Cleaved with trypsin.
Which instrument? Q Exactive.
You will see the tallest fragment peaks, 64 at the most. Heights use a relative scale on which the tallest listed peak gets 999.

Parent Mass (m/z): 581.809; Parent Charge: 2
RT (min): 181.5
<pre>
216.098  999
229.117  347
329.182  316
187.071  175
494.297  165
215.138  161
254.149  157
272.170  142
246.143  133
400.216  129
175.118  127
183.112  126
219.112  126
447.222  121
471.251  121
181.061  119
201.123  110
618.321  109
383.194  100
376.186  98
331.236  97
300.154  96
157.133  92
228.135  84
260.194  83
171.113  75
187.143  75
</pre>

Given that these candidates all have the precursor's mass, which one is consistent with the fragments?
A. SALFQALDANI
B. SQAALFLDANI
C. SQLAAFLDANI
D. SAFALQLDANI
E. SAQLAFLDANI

Select C (SQLAAFLDANI).

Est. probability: 0.99
Labelled peaks: 187.071 [internal DA], 216.098 [b2], 219.112 [internal AF], 229.117 [y2-17], 246.143 [y2], 300.154 [y3-17], 329.182 [b3], 376.186 [internal FLD], 383.194 [b4-17], 400.216 [b4], 447.222 [internal AFLD], 471.251 [b5], 618.321 [b6]